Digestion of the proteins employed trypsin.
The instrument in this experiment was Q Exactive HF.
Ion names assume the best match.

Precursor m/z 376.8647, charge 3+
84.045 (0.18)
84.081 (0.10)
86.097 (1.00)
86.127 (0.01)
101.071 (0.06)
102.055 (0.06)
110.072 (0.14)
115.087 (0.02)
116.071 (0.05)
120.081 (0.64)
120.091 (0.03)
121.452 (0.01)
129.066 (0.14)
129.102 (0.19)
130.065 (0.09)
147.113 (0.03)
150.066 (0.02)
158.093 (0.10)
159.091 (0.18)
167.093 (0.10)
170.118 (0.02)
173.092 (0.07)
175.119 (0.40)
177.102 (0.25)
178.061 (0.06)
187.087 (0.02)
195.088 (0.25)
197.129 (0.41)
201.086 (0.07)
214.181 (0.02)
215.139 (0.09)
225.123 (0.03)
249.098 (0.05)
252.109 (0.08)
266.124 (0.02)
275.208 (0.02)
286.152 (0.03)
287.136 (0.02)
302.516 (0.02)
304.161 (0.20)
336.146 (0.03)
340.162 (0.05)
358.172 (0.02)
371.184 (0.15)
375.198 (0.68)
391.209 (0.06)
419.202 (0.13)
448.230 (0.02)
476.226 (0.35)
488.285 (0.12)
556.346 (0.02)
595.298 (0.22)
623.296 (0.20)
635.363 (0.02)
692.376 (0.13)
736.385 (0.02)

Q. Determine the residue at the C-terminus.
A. R = arginine.

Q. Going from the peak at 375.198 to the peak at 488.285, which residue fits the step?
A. Gap of 113.087 observed, consistent with residue mass 113.084 for leucine or isoleucine (L/I).

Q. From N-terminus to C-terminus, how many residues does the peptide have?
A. 10 residues.

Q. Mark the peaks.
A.
- 175.119: y1
- 304.161: y2
- 375.198: y3
- 488.285: y4
- 635.363: y5
- 692.376: y6
- 158.093: y1-NH3
- 286.152: y2-H2O
- 287.136: y2-NH3
- 358.172: y3-NH3
- 225.123: b2-H2O
- 419.202: b4-H2O
- 476.226: b5-H2O
- 623.296: b6-H2O
- 736.385: b7-H2O
- 102.055: a1
- 215.139: a2
- 371.184: parent-NH3^3
- 167.093: internal-GH-CO
- 173.092: internal-AE-CO
- 195.088: internal-GH
- 201.086: internal-AE
- 252.109: internal-GHG
- 84.045: immonium E-H2O
- 86.097: immonium L/I
- 110.072: immonium H
- 120.081: immonium F

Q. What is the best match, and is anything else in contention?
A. EIGHGFLAER
Reliability: confident

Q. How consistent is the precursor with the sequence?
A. theoretical_mz=376.8647; error=-0.1 ppm.

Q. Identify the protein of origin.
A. Polyribonucleotide nucleotidyltransferase (pnp, A0A147F1T9, Microbacterium testaceum), residues 437 to 446; the same sequence is also encoded elsewhere (other genes: 1).

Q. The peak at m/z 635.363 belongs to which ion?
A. Peak at m/z 635.363, assigned y5: the last 5 residues (FLAER), charge 1+.

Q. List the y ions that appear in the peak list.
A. y1, y2, y3, y4, y5 and y6.